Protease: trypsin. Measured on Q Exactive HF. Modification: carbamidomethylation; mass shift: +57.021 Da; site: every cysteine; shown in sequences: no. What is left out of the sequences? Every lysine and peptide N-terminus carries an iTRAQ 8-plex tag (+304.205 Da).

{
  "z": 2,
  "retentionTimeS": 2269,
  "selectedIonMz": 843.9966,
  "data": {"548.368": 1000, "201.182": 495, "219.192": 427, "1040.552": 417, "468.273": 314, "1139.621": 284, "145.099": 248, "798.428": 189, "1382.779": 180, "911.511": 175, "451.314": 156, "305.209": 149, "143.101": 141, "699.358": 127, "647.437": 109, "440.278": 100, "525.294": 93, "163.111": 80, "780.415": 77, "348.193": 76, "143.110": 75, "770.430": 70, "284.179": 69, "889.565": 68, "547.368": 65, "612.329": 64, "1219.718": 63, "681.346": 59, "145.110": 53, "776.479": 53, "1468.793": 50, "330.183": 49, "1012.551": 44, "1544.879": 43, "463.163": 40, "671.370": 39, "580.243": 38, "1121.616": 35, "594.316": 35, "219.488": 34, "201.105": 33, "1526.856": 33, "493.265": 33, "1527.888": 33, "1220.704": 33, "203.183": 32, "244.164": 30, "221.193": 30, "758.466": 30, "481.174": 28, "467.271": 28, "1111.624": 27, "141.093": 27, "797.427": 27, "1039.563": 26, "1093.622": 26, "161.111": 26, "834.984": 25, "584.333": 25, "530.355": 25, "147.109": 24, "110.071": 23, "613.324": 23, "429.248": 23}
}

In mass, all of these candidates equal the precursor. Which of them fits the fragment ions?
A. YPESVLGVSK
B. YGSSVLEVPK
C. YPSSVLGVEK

B, i.e. YGSSVLEVPK. b and y ions matched in the spectrum: 3 for A, 14 for B and 3 for C.

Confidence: high, 99%
Explained peaks: {"y1": 451.314, "y2": 548.368, "y3": 647.437, "y4": 776.479, "y5": 889.565, "y9": 1219.718, "b1": 468.273, "b2": 525.294, "b3": 612.329, "b4": 699.358, "b5": 798.428, "b6": 911.511, "b7": 1040.552, "b8": 1139.621, "y2-H2O": 530.355, "y4-H2O": 758.466, "b3-H2O": 594.316, "b4-H2O": 681.346, "b5-H2O": 780.415, "b8-H2O": 1121.616, "a1": 440.278, "a3": 584.333, "a5": 770.430, "a7": 1012.551, "a8": 1111.624, "precursor-H2O^2+": 834.984}